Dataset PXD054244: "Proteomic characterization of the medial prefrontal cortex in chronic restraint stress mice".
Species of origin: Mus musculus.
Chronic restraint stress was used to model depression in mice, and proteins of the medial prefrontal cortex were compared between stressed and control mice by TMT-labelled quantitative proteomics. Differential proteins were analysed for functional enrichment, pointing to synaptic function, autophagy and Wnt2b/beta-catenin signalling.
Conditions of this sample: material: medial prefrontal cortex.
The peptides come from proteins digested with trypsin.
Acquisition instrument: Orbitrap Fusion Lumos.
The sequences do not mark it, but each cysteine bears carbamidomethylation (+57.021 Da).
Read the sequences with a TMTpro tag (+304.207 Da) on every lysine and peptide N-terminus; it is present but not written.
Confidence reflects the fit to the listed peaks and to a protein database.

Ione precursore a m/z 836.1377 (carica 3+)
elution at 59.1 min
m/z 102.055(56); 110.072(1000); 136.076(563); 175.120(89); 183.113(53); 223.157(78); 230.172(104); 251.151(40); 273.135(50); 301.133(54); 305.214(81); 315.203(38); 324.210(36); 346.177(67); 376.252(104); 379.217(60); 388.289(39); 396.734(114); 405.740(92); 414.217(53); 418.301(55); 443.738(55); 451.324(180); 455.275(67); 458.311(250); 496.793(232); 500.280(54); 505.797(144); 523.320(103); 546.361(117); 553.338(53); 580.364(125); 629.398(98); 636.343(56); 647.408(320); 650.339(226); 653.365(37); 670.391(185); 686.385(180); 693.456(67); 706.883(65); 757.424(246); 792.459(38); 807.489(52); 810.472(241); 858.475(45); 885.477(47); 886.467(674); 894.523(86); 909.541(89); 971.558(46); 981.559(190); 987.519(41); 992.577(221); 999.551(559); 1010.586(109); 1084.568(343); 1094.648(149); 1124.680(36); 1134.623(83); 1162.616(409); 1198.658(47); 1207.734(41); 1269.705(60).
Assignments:
451.324	y1
580.364	y2
693.456	y3
807.489	y4
894.523	y5
981.559	y6
1094.648	y7
1207.734	y8
376.252	b1
523.320	b2
686.385	b3
757.424	b4
886.467	b5
999.551	b6
1162.616	b7
650.339	b8 2+
706.883	b9 2+
858.475	a5
971.558	a6
1134.623	a7
223.157	HI-CO internal
251.151	HI internal
273.135	YH-CO internal
301.133	YH internal
414.217	LYH internal
102.055	imm E
110.072	imm H
136.076	imm Y
305.214	tag ion
Candidate: AFYAELYHIISSNLEK, very strong, 99%
PTMs: only the fixed ones; Molecular formula: C105[13C]14H182N22[15N]4O32; Calculated monoisotopic mass: 2505.3765 Da; Precursor mass error: +5.9 ppm; Intensity explained: 60%; Backbone bonds with an ion: 15 of 15; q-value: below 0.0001; Source protein: Proteasome activator complex subunit 2 (Psme2, P97372); Protein positions: 211-226; Protein's organism: Mus musculus; Precursor neutral mass: 2505.391 Da